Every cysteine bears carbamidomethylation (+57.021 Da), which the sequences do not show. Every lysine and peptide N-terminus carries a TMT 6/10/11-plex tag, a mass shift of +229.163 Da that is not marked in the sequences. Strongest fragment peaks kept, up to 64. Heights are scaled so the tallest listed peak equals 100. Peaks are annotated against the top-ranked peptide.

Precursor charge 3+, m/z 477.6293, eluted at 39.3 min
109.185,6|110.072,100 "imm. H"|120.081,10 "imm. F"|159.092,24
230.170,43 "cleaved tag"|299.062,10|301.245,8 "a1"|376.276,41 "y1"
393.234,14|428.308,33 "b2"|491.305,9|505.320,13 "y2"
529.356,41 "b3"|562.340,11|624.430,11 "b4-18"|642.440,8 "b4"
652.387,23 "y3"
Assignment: VVTIHFEK - very strong, 99%
Chemical formula: C62[13C]8H113N13[15N]2O16
Explained intensity: 82%
Source protein: Nuclear migration protein nudC (nudc, Q7ZVD2)
Residues: 242-249
Taxon: Danio rerio
Neutral mass: 1429.866 Da
Order taken from the database: V1-V2

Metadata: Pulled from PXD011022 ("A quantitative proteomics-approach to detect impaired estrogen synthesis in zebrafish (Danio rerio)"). The sample was taken from Danio rerio. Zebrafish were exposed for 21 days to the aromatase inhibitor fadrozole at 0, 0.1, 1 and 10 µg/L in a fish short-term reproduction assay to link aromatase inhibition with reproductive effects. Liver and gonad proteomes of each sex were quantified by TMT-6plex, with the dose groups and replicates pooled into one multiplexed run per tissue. The sample: material: testis; time: 21 days exposure. Digest: trypsin. The data come from Q Exactive.